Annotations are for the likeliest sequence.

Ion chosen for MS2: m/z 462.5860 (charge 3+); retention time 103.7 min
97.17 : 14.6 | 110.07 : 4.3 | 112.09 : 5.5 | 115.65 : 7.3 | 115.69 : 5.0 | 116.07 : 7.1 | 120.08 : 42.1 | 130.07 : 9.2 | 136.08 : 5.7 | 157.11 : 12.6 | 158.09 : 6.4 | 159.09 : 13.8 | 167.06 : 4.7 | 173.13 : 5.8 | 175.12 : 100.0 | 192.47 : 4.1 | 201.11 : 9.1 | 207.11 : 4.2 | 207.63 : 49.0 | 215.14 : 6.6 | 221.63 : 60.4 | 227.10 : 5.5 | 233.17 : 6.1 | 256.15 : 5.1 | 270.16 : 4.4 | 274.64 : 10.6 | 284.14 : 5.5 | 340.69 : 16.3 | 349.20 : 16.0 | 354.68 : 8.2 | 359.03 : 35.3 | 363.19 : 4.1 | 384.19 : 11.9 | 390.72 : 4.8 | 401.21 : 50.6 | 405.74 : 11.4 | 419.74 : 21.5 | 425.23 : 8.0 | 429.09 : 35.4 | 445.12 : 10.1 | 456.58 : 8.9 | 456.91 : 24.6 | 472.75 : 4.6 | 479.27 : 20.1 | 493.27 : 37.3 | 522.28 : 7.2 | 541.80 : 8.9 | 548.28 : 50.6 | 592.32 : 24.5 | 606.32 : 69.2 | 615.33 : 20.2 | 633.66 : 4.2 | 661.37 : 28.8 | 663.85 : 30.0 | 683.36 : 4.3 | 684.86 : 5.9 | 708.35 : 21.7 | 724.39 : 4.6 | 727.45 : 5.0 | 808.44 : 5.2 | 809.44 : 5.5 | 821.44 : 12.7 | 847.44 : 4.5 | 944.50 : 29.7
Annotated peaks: 112.09 (imm R-NH3), 120.08 (imm F), 157.11 (b2 2+), 158.09 (y1-NH3), 159.09 (imm W), 175.12 (y1), 201.11 (y3 2+), 221.63 (b3 2+), 227.10 (int. EP), 256.15 (int. PW-CO), 270.16 (b4 2+), 274.64 (y4 2+), 284.14 (int. PW), 354.68 (b5-NH3 2+), 363.19 (b5 2+), 384.19 (y3-NH3), 401.21 (y3), 419.74 (b6 2+), 425.23 (b3-NH3), 456.58 (prec-H2O 3+), 456.91 (prec-NH3 3+), 472.75 (y7 2+), 493.27 (b7 2+), 522.28 (b4-NH3), 541.80 (b8 2+), 548.28 (y4), 606.32 (b9 2+), 615.33 (y9 2+), 661.37 (y5), 708.35 (b5-NH3), 821.44 (b6-NH3), 847.44 (y6), 944.50 (y7)
Proposed peptide: RREPWLFPER (confidence 99%)
Calculated mass: 1384.7364 Da | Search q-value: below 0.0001 | Protein's organism: Drosophila melanogaster

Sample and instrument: Derived from Drosophila melanogaster. The study asks how the E3 ubiquitin ligase Hakai contributes to the m6A mRNA methyltransferase complex in Drosophila S2R+ cells. Proteome analyses compared Hakai-depleted cells with lacZ dsRNA control cells using SILAC forward and reverse label swaps, and label-free proteomes were acquired for control knockdowns. Protein cleavage by trypsin. Run on Q Exactive Plus, fragmented with HCD.